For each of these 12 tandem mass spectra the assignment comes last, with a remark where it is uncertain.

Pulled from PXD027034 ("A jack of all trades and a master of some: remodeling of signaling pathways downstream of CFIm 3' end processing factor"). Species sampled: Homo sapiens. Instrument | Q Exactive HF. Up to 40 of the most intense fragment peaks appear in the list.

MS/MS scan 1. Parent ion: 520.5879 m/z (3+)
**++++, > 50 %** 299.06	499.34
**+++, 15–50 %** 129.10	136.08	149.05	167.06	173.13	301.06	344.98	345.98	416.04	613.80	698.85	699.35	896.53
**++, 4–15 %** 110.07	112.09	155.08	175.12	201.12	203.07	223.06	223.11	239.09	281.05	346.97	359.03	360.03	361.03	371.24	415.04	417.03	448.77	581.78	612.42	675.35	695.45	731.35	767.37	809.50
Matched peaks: 499.34 is y4, 612.42 is y5 +L, 201.12 is b2 +LS, 129.10 is y1-H2O, 695.45 is y6-H3PO4, 809.50 is y7-H3PO4, 896.53 is y8-H3PO4, 448.77 is y8-H3PO4^2, 613.80 is y10-H2O^2, 173.13 is a2, 112.09 is immonium R-NH3, 136.08 is immonium Y
Potential peptides:
* LSDSYSNT[+79.9663]LPVRK, strong, 95%
Molecular formula: C64H107N18O25P
Share of listed intensity explained: 33%
Backbone bonds with an ion: 3 of 12

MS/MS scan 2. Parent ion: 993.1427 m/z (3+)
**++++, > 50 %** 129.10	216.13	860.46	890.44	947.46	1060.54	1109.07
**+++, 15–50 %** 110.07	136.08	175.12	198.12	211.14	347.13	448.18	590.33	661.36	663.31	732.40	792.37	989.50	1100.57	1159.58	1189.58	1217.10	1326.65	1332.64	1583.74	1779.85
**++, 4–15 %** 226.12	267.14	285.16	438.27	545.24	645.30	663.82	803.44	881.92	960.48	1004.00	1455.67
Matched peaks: 175.12 is y1 +R, 590.33 is y6, 661.36 is y7 +A, 732.40 is y8 +A, 803.44 is y9 +A, 860.46 is y10 +G, 989.50 is y11 +E, 1060.54 is y12 +A, 1189.58 is y13 +E, 1326.65 is y14 +H, 663.82 is y14^2, 1455.67 is y15 +E, 1583.74 is y16 +Q, 792.37 is y16^2, 1779.85 is y18 +PV, 890.44 is y18^2, 947.46 is y19^2 +N, 1004.00 is y20^2 +L, 1109.07 is y22^2 +PL, 1159.58 is y23^2 +T, 216.13 is b2 +SK, 881.92 is y18-NH3^2, 1332.64 is y26-H3PO4^2, 198.12 is b2-H2O, 285.16 is b3-H3PO4, 663.31 is b6-H3PO4, 1100.57 is b10-H3PO4, 960.48 is precursor-H3PO4^3, 211.14 is internal PL, 438.27 is internal PLLN, 110.07 is immonium H, 136.08 is immonium Y
Potential peptides:
* SKS[+79.9663]YNTPLLNPVQEHEAEGAAAGGTSIR, weak, 55%
* SKSYNT[+79.9663]PLLNPVQEHEAEGAAAGGTSIR, weak, 40%
The doubt is over which residue is modified.

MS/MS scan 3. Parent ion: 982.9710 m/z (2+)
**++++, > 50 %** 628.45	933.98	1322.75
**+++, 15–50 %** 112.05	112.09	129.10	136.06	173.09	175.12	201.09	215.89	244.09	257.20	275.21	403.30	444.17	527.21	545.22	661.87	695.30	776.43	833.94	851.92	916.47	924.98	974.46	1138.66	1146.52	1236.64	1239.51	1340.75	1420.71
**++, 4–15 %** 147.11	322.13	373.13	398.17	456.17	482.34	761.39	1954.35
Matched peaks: 147.11 is y1 +K, 275.21 is y2 +K, 403.30 is y3 +K, 628.45 is y5 +PK, 1236.64 is y10, 1420.71 is y12 +PS, 761.39 is y13^2 +T, 201.09 is b2 +AE, 373.13 is b4 +DG, 444.17 is b5 +A, 545.22 is b6 +T, 129.10 is y1-H2O, 257.20 is y2-H2O, 1138.66 is y10-H3PO4, 1322.75 is y12-H3PO4, 661.87 is y12-H3PO4^2, 776.43 is y15-H3PO4^2, 833.94 is y16-H3PO4^2, 527.21 is b6-H2O, 1239.51 is b13-H3PO4, 173.09 is a2, 933.98 is precursor-H3PO4^2, 974.46 is precursor-NH3^2, 244.09 is internal NE, 482.34 is internal PKKK
Potential peptides:
* AEDGATPSPSNET[+79.9663]PKKKK, strong, 95%
* AEDGATPSPS[+79.9663]NETPKKKK, very weak, 5%
The doubt is over which residue is modified.
Molecular formula: C79H134N23O33P
Share of listed intensity explained: 71%
Backbone bonds with an ion: 9 of 17

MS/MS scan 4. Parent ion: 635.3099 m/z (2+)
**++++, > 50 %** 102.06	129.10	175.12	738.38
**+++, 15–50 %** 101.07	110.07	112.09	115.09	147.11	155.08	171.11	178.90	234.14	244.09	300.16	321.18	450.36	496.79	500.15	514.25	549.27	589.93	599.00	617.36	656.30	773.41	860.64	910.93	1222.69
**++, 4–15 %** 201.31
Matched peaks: 147.11 is y1 +K, 234.14 is y2 +S, 321.18 is y3 +S, 617.36 is y6 +PKA, 171.11 is b2 +IG, 300.16 is b3 +E, 129.10 is y1-H2O, 773.41 is y8-H3PO4, 102.06 is immonium E
Potential peptides:
* IGEVSS[+79.9663]PKASSK, moderate, 65%
* IGEVS[+79.9663]SPKASSK, very weak, 35%
The doubt is over which residue is modified.

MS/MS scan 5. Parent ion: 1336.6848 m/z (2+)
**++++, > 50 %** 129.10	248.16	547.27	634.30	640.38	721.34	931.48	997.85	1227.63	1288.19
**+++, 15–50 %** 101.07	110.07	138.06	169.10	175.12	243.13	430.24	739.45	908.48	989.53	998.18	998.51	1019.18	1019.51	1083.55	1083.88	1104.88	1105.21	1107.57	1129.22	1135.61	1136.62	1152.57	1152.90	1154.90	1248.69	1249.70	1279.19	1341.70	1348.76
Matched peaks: no ion series assigned
Potential peptides: not identified

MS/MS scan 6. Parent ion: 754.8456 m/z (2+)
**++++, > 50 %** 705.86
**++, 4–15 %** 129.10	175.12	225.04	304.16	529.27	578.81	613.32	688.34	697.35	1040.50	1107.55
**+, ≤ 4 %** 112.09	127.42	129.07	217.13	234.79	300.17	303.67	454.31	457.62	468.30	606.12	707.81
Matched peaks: no ion series assigned
Potential peptides: unassigned

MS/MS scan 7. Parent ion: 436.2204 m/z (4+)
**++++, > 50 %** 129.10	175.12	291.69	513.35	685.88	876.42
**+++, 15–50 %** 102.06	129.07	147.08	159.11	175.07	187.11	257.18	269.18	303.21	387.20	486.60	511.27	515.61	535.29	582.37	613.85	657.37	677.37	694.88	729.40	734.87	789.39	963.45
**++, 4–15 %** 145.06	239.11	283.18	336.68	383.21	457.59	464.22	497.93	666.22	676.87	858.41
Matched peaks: 175.12 is y1 +R, 303.21 is y2 +K, 513.35 is y4 +PL, 257.18 is y4^2, 734.87 is y13^2, 187.11 is b2 +VS, 582.37 is y5-H3PO4, 291.69 is y5-H3PO4^2, 613.85 is y11-H3PO4^2, 657.37 is y12-H3PO4^2, 685.88 is y13-H3PO4^2, 729.40 is y14-H3PO4^2, 159.11 is a2, 145.06 is internal SG, 147.08 is internal SS-CO, 175.07 is internal SS, 102.06 is immonium E
Potential peptides:
* VSSGSSERGSKS[+79.9663]PLKR, very strong, 98%
Molecular formula: C67H121N24O28P
Share of listed intensity explained: 59%
Backbone bonds with an ion: 5 of 15

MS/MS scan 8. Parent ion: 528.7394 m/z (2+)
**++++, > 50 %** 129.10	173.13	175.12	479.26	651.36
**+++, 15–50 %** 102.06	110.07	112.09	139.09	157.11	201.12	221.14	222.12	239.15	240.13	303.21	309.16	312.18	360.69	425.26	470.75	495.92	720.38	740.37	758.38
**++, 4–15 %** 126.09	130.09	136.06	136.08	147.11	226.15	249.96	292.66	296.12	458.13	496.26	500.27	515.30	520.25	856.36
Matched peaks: 175.12 is y1 +R, 303.21 is y2 +K, 515.30 is y4 +PD, 856.36 is y7 +SSS[+79.9663], 201.12 is b2 +SL, 157.11 is y1-H2O, 292.66 is y5-H3PO4^2, 758.38 is y7-H3PO4, 173.13 is a2, 112.09 is immonium R-NH3
Potential peptides:
* SLSSS[+79.9663]PDKR, moderate, 75%
* SLSS[+79.9663]SPDKR, very weak, 15%
* SLS[+79.9663]SSPDKR, very weak, 10%
The doubt is over which residue is modified.

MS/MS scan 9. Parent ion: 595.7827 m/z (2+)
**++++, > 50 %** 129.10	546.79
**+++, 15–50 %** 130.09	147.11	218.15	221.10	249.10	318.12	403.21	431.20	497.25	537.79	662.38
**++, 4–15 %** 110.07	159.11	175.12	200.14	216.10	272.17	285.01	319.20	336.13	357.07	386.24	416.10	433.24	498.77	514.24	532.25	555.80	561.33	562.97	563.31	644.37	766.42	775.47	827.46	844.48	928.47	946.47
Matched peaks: no ion series assigned
Potential peptides: unidentified

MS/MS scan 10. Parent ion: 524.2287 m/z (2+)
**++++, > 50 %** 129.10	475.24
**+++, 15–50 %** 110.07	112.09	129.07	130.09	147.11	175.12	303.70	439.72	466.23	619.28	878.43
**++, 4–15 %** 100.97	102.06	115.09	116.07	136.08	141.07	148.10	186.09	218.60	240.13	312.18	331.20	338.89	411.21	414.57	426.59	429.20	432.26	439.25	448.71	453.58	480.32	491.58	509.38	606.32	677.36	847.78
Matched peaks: no ion series assigned
Potential peptides: no peptide assigned

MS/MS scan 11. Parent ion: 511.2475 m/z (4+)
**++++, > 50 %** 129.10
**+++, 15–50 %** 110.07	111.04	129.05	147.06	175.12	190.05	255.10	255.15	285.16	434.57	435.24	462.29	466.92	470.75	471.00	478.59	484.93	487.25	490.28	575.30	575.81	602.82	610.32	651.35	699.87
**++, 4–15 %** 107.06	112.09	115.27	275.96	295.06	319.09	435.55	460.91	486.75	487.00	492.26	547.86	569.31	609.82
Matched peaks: no ion series assigned
Potential peptides: no confident match

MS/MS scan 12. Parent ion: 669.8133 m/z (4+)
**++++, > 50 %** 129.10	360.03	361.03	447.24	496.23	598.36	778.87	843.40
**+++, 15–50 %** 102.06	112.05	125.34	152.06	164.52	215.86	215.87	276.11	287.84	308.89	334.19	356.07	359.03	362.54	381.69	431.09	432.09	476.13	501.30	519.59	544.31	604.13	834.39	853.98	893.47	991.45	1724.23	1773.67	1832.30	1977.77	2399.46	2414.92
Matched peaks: no ion series assigned
Potential peptides: no confident match